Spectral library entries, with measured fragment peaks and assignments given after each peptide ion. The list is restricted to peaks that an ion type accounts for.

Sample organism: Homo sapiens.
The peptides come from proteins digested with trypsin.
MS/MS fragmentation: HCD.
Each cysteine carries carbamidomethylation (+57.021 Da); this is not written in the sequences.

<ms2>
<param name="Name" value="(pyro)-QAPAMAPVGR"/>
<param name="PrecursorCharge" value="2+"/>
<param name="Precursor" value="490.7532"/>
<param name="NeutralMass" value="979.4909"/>
<masses>428.263 351.167 499.300 280.130 630.341 169.098 701.377 141.103 323.172 175.120 300.139 232.141 410.253 411.238 482.209 197.129 169.134 371.176 183.077 155.082 240.135 157.109 215.114 482.275 254.150 399.722</masses>
<heights>1.00 0.74 0.65 0.51 0.42 0.31 0.27 0.15 0.12 0.11 0.11 0.07 0.06 0.06 0.06 0.05 0.05 0.04 0.02 0.02 0.02 0.02 0.01 0.01 0.01 0.01</heights>
<assignment>"y4" "b4" "y5" "b3" "y6" "int. AP" "y7" "int. AP-CO" "a4" "y1" "int. PAM" "y2" "y4-H2O" "y4-NH3" "b5" "int. PV" "int. PV-CO" "int. APAM" "b2" "a2" "int. APA" "y1-H2O" "y2-NH3" "y5-NH3" "int. PVG" "y8++"</assignment>
</ms2>
Estimated confidence: very strong